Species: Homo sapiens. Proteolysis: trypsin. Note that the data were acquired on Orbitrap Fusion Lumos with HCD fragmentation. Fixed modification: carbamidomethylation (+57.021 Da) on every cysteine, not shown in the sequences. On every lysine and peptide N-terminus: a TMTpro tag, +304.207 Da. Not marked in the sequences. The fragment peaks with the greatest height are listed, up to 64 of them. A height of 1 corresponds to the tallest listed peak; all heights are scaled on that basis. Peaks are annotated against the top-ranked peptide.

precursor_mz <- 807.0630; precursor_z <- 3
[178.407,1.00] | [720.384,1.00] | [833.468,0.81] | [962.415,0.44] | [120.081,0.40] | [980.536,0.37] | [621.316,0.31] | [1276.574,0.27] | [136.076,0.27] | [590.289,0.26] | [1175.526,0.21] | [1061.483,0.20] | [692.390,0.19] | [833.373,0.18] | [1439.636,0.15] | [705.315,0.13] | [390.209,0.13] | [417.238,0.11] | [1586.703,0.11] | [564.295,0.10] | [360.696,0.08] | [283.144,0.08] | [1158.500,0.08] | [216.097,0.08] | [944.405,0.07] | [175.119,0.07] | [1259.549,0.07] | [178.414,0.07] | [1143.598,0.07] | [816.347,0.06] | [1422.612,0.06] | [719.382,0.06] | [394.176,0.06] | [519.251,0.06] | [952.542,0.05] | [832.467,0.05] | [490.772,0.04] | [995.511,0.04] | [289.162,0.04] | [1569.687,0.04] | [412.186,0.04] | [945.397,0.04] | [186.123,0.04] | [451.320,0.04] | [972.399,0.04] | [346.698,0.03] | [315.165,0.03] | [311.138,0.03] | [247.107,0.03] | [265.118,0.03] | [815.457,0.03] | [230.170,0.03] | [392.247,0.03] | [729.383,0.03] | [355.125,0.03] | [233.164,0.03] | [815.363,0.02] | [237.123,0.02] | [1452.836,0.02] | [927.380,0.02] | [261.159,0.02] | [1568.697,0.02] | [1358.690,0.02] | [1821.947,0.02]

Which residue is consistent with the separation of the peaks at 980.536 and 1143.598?
A residue mass of 163.063, that of tyrosine (Y), matches the observed gap of 163.062.

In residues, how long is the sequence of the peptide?
Residue count: 19.

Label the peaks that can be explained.
b5 720.384, b6 833.468, y8 962.415, immonium F 120.081, b7 980.536, b4 621.316, y11 1276.574, immonium Y 136.076, y5 590.289, y10 1175.526, y9 1061.483, a5 692.390, y7 833.373, y12 1439.636, y6 705.315, y3 390.209, y13 1586.703, b3 564.295, int(FY-CO) 283.144, y10-NH3 1158.500, int(TN) 216.097, y8-H2O 944.405, y1 175.119, y11-NH3 1259.549, b8 1143.598, y7-NH3 816.347, y12-NH3 1422.612, int(FYT-H2O) 394.176, y4 519.251, a7 952.542, y2 289.162, y13-NH3 1569.687, int(FYT) 412.186, y8-NH3 945.397, int(TNV) 315.165, int(FY) 311.138, int(YT-H2O) 247.107, int(YT) 265.118, b6-H2O 815.457, b1 392.247, int(IF-CO) 233.164, y7-H2O 815.363, int(YT-CO) 237.123, int(IF) 261.159, y13-H2O 1568.697, b10 1358.690

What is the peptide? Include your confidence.
1. SGDGVIFYTNVEQDAETNR, almost certain